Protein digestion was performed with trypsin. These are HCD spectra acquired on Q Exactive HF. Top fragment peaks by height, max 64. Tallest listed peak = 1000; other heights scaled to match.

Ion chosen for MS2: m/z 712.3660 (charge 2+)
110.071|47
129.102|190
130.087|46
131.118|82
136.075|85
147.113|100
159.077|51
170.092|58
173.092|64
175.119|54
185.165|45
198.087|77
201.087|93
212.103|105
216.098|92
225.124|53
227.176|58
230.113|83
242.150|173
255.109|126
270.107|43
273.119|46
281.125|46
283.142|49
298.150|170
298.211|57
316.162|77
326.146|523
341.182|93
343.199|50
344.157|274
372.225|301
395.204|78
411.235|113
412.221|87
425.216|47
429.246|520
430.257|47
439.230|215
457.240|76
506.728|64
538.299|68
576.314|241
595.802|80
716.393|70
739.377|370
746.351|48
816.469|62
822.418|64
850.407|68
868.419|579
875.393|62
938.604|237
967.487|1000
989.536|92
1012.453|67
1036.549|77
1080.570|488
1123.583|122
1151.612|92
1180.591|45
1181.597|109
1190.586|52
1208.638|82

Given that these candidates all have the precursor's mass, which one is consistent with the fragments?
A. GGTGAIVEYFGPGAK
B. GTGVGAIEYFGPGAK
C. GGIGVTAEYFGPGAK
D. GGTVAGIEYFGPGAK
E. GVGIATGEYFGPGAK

Option: A; peptide: GGTGAIVEYFGPGAK.

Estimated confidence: 99%
What each peak is: {"y(9)": 967.487, "y(8)": 868.419, "b(5)-H2O": 326.146, "y(5)": 429.246, "y(10)": 1080.570, "y(7)": 739.377, "y(4)": 372.225, "b(5)": 344.157, "y(6)": 576.314, "b(6)-H2O": 439.230, "y(1)-H2O": 129.102, "internal-GAI": 242.150, "b(4)-H2O": 255.109, "internal-GPG": 212.103, "y(1)": 147.113, "y(11)": 1151.612, "b(3)": 216.098, "y(5)-NH3": 412.221, "imm. Y": 136.075, "internal-TGA": 230.113, "y(12)": 1208.638, "b(3)-H2O": 198.087, "a(5)": 316.162, "b(6)": 457.240, "b(7)-H2O": 538.299, "y(8)-H2O": 850.407, "internal-GT": 159.077, "internal-TGAI": 343.199, "internal-GPGA": 283.142, "b(4)": 273.119, "y(1)-NH3": 130.087}